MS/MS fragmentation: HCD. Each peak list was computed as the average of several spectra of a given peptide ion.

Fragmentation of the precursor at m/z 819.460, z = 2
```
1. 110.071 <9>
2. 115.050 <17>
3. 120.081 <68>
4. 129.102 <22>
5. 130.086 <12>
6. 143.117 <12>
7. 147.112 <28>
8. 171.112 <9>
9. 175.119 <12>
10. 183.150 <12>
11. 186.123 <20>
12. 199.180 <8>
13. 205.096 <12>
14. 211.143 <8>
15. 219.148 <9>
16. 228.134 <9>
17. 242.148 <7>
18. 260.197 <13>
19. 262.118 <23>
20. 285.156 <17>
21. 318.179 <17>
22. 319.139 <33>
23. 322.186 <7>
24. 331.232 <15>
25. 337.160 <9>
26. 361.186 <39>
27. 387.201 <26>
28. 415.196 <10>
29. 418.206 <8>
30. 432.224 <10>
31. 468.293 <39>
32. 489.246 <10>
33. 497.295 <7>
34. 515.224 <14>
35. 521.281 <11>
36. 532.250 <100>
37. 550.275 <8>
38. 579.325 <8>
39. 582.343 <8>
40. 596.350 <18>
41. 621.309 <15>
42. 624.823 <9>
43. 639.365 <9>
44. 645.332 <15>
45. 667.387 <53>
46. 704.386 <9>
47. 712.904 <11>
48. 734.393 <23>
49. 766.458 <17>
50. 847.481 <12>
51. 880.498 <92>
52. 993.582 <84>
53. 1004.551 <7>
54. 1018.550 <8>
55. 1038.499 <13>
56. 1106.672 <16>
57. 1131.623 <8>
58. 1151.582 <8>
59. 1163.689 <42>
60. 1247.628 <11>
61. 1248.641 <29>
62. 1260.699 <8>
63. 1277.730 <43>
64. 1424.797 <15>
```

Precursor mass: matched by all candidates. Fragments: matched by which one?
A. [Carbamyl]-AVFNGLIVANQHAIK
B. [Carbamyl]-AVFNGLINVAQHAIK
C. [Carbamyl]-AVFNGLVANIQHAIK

B = [Carbamyl]-AVFNGLINVAQHAIK.

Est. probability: 0.99
Assigned peaks: y1+ (147.11); y2+ (260.20); y3+ (331.23); y4+ (468.29); y5+ (596.35); y6+ (667.39); y7+ (766.46); y8+ (880.50); y9+ (993.58); y9++ (497.30); y10+ (1106.67); y11+ (1163.69); y11++ (582.34); y12+ (1277.73); y12++ (639.37); y13+ (1424.80); y13++ (712.90); b1+ (115.05); b3+ (361.19); b5+ (532.25); b6+ (645.33); y1-H2O+ (129.10); y1-NH3+ (130.09); y5-NH3+ (579.33); y12-NH3+ (1260.70); y13-NH3++ (704.39); b5-NH3+ (515.22); a2+ (186.12); int(GL-CO) (143.12); int(GL) (171.11); int(IN) (228.13); int(FN) (262.12); int(NGL) (285.16); int(FNG) (319.14); int(HAI) (322.19); int(AQH) (337.16); int(VFNG) (418.21); int(FNGL) (432.22); imm(H) (110.07); imm(F) (120.08)